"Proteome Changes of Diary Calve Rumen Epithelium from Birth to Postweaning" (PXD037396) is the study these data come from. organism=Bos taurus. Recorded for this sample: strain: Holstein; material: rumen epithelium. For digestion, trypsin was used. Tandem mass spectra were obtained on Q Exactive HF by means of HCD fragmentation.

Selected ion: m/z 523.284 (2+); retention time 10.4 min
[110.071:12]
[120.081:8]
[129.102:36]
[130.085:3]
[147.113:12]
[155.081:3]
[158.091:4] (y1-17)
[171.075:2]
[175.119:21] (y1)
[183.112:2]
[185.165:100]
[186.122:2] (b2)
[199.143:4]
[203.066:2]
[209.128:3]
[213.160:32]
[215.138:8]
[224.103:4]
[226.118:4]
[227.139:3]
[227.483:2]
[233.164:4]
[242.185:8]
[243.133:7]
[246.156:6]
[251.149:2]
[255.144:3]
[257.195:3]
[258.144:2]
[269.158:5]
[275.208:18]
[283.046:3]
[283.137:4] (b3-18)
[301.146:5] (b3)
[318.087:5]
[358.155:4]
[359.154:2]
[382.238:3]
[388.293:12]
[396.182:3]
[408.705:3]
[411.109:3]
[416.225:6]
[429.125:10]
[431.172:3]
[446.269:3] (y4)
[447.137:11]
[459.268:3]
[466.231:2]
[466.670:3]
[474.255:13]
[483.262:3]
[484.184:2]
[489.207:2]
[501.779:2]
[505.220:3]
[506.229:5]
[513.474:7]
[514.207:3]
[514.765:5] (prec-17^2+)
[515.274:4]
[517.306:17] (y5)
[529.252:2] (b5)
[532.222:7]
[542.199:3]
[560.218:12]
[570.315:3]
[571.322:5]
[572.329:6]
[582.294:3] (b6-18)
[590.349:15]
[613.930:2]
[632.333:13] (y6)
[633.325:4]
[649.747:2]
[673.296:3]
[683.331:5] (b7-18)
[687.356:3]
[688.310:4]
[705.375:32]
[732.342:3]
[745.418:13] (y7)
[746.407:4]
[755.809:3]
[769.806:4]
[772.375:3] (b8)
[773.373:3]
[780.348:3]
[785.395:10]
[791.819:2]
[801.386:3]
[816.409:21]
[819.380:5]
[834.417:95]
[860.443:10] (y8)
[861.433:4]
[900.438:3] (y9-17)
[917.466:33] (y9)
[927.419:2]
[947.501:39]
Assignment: KGDLDATAVR [almost certain]
PTMs: none
Bond coverage: 8 of 9
Source protein: DNA topoisomerase 2 (TOP2B, A0AAA9T1Q6)
Protein's organism: Bos taurus
Measured neutral mass: 1044.553 Da
Order taken from the database: T7-A8